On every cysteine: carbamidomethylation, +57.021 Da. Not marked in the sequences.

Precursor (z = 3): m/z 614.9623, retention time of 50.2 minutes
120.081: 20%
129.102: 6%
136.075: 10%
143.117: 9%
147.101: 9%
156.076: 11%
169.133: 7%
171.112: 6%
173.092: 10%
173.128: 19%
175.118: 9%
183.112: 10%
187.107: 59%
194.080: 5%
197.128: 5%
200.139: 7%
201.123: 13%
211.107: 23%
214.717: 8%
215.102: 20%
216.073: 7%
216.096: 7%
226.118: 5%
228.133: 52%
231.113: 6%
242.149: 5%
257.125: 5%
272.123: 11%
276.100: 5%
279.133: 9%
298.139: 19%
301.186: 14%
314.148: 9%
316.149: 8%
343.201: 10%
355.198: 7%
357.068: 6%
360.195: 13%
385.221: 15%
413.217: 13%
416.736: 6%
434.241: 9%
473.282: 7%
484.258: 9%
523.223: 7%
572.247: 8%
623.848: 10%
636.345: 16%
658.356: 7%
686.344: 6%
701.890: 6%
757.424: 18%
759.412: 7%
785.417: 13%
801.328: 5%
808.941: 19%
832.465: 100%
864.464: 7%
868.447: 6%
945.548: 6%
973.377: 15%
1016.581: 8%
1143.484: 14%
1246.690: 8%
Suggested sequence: DVTVTAIGIGDMFHETH
ID confidence: very high, 99%
Runners-up: none
Modifications: none; Monoisotopic mass: 1841.8618 Da; Precursor error: +1.8 ppm; Cleavages seen: 8 of 16; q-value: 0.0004; Order not fixed by the main ion series: D1-V2, V4-I7, G8-I9, G10-D11, M12-F13, H14-E15
Peaks accounted for: a2 (187.107), internal GIG (228.133), Imm-F (120.081), b2 (215.102), b3-H2O (298.139), y8 (973.377), y10 (1143.484), y1 (156.076), b3 (316.149), y10²⁺ (572.247), y4 (523.223), y2 (257.125), y6 (801.328), internal AIG (242.149)

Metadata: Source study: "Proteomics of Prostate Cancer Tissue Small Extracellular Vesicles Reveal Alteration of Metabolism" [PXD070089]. Sample: Mus musculus. Conditions of this sample: material: prostate tissue small extracellular vesicles; extract: ultracentrifugation with iodixanol density cushion. Proteolytic enzyme: trypsin. The fragmentation method was HCD, and the measurements were made on Q Exactive HF.